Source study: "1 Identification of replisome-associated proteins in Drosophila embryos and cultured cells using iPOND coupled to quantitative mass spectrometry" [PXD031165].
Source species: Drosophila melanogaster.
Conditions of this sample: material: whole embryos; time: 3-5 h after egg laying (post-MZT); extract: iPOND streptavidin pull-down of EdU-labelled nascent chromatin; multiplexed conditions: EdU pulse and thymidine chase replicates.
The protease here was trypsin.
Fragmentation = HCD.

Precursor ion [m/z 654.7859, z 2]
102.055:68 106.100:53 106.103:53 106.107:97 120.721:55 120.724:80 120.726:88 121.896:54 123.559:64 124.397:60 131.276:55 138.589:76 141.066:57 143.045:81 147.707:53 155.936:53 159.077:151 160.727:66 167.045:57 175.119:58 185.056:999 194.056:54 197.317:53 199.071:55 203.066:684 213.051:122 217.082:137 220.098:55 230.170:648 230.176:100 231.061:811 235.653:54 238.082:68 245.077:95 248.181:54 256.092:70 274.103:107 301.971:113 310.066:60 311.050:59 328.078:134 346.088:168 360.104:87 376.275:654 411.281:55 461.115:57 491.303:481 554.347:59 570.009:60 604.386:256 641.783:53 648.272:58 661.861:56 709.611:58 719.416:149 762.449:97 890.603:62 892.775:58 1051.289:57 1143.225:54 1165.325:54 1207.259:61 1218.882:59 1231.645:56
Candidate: DDDDEDLDK[+229.1629] - high, 99%
Modified residues: a TMT 6/10/11-plex tag on K9 | Chemical formula: C49[13C]4H82N11[15N]O26 | Calculated monoisotopic mass: 1307.5568 Da | Explained intensity: 52% | Cleavages seen: 7 of 8 | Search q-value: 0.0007 | Observed mass: 1307.557 Da | Residues whose order the peaks leave open: none
Peak identities: 376.275 -> y1; 491.303 -> y2; 604.386 -> y3; 719.416 -> y4; 231.061 -> b2; 346.088 -> b3; 461.115 -> b4; 213.051 -> b2-18; 328.078 -> b3-18; 203.066 -> a2; 217.082 -> int DE-28; 245.077 -> int DE; 360.104 -> int DDE; 102.055 -> immonium E; 230.170 -> tag ion